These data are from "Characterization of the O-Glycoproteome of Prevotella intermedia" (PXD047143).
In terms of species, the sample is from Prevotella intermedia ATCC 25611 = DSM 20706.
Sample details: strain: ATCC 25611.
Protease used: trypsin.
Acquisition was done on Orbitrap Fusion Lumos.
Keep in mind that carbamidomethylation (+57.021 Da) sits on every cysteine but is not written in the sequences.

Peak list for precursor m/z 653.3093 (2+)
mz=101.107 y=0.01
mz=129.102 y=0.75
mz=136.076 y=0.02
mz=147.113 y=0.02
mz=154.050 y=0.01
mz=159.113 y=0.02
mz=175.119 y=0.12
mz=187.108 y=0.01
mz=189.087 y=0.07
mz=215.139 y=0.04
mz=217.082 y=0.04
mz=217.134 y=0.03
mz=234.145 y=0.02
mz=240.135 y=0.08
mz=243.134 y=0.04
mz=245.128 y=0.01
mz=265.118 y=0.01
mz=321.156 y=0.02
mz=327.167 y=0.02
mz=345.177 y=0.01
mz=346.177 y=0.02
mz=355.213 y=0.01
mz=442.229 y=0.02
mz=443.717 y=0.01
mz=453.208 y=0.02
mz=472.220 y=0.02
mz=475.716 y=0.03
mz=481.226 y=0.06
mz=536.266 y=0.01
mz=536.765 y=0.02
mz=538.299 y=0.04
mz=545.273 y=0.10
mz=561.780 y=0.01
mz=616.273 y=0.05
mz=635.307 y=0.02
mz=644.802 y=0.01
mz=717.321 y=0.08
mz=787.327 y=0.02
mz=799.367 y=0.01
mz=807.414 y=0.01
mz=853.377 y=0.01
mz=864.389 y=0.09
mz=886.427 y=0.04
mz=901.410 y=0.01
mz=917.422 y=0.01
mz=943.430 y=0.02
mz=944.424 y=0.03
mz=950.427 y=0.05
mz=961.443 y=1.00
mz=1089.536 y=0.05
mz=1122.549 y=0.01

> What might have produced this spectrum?
SEKPFTYYDR
Reliability: confident, 99%

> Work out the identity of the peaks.
- y7, 961.44
- y1, 175.12
- y8^2, 545.27
- y6, 864.39
- y5, 717.32
- a2, 189.09
- y7^2, 481.23
- y4, 616.27
- y8, 1089.54
- b2, 217.08
- int. PF-CO, 217.13
- y7-NH3, 944.42
- imm(Y), 136.08
- int. PFT, 346.18
- y7-H2O, 943.43
- b3-H2O, 327.17
- int. PFTYYD, 787.33
- y3, 453.21
- b4, 442.23
- y7-H2O^2, 472.22
- int. PF, 245.13
- parent-NH3^2, 644.80
- b3, 345.18
- int. TY, 265.12
- y8-H2O^2, 536.27
- imm(K), 101.11

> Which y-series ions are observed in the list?
y1, y3, y4, y5, y6, y7 and y8.

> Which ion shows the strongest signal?
The signal at m/z 961.443 is annotated y7: the last 7 residues (PFTYYDR), charge 1+.

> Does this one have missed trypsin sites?
Missed sites: 0.